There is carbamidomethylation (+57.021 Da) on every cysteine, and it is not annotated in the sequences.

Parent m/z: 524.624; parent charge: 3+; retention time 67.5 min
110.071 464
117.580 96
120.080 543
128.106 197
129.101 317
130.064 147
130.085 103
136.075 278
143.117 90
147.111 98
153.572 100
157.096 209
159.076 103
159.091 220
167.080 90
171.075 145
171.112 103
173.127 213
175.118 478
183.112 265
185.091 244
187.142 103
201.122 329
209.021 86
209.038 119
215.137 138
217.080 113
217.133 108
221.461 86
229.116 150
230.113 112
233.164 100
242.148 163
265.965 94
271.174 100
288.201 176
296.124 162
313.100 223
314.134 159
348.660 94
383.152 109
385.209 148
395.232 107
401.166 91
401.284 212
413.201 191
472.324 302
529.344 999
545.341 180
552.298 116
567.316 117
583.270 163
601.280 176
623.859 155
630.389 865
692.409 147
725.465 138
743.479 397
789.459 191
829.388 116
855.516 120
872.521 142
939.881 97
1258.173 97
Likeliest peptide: VTSPSEVELTGALIR (0.99)
Formula: C68H118N18O24; Backbone bonds with an ion: 11 of 14; From protein: Uncharacterized protein (NITMOv2_1173, A0A0K2G9R6); Protein's organism: Nitrospira moscoviensis; Precursor neutral mass: 1570.850 Da; Residues whose order the peaks leave open: V1-T2, S3-P4, S5-E6
Fragment annotation: 157.096 [int SP-CO], 159.076 [int TG], 167.080 [int SP-H2O], 173.127 [a2], 175.118 [y1], 183.112 [b2-H2O], 185.091 [int SP], 187.142 [int LT-CO], 201.122 [b2], 215.137 [int LT], 217.080 [int SE], 229.116 [int EV], 230.113 [int TGA], 242.148 [int GAL], 271.174 [y2-NH3], 288.201 [y2], 296.124 [int PSE-H2O], 314.134 [int PSE], 385.209 [b4], 401.166 [int SPSE], 401.284 [y3], 413.201 [int PSEV], 472.324 [y4], 529.344 [y5], 583.270 [b6-H2O], 601.280 [b6], 630.389 [y6], 725.465 [y7-H2O], 743.479 [y7], 829.388 [b8], 872.521 [y8]

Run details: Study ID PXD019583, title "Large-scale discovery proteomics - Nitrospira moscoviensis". This sample is of Nitrospira moscoviensis origin. The sample: run type: fraction series; strain: M-1; genome: NZ_CP011801.1; material: cells; medium: NOB mineral salts medium with nitrite; setting: membrane bioreactor, steady state; extract: soluble protein fraction, high pH reversed-phase fractionated; fraction: high pH fraction 8. Peptides were generated by digestion with trypsin. Measured on Q Exactive.